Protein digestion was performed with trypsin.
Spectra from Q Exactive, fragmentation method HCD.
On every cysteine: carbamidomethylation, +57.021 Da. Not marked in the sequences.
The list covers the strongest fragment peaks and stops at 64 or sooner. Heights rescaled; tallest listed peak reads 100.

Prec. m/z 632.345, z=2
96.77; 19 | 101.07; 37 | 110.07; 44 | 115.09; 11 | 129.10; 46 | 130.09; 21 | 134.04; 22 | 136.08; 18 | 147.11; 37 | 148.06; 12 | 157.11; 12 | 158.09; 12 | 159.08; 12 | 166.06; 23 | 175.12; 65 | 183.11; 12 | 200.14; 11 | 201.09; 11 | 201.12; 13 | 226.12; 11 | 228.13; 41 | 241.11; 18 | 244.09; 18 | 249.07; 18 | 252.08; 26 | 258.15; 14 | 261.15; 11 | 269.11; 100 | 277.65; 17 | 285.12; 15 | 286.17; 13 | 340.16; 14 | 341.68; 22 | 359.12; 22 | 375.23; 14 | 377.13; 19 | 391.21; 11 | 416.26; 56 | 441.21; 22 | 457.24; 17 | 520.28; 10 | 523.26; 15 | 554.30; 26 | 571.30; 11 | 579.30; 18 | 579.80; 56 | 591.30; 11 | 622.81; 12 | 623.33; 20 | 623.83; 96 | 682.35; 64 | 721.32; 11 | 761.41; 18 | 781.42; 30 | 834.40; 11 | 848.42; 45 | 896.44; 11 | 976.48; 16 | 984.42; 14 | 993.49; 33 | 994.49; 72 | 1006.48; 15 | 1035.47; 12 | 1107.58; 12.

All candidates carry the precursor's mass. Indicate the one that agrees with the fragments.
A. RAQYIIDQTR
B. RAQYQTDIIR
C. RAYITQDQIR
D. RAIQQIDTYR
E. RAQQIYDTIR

It's C: RAYITQDQIR.

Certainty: confident
Fragment matches:
y1 175.12
y3 416.26
y9 1107.58
y9²⁺ 554.30
b3 391.21
b7 848.42
b8 976.48
y1-H2O 157.11
y1-NH3 158.09
precursor-H2O²⁺ 623.33
precursor-NH3²⁺ 623.83
Imm-Q 101.07
Imm-Y 136.08